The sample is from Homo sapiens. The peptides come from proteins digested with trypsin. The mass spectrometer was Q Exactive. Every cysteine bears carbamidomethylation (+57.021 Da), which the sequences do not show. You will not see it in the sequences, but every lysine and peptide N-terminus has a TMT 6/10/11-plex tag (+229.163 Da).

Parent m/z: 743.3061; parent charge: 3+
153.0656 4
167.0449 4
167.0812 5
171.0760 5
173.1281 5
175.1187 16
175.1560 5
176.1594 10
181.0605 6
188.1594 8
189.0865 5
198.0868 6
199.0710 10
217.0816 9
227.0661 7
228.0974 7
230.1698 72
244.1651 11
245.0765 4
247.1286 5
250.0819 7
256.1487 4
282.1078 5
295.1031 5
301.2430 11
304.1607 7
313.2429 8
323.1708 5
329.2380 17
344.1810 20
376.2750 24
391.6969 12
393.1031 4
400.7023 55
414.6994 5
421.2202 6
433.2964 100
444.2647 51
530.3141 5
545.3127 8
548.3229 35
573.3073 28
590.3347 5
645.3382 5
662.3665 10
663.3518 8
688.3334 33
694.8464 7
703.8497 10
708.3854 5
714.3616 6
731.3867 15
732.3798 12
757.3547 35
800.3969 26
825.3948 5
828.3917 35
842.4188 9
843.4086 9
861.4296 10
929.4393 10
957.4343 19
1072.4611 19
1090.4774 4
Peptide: VDEDS(+79.97)AEDT(+79.97)QSNDGK
Confidence: medium, 65%
Competing matches: VDEDS(+79.97)AEDTQS(+79.97)NDGK (very low, 35%)
Taxon: Homo sapiens
Assigned peaks (top candidate): 217.08 -> int(DE-28), 227.07 -> int(DE-18), 230.17 -> whole tag, 245.08 -> int(DE), 301.24 -> a1, 323.17 -> y4-17^2+, 329.24 -> b1, 376.28 -> y1, 433.30 -> y2, 444.26 -> b2, 530.31 -> y3-18, 545.31 -> a3, 548.32 -> y3, 573.31 -> b3, 645.34 -> y4-17, 662.37 -> y4, 688.33 -> b4, 731.39 -> y5-18, 757.35 -> b5-98, 828.39 -> b6-98, 957.43 -> b7-98, 1072.46 -> b8-98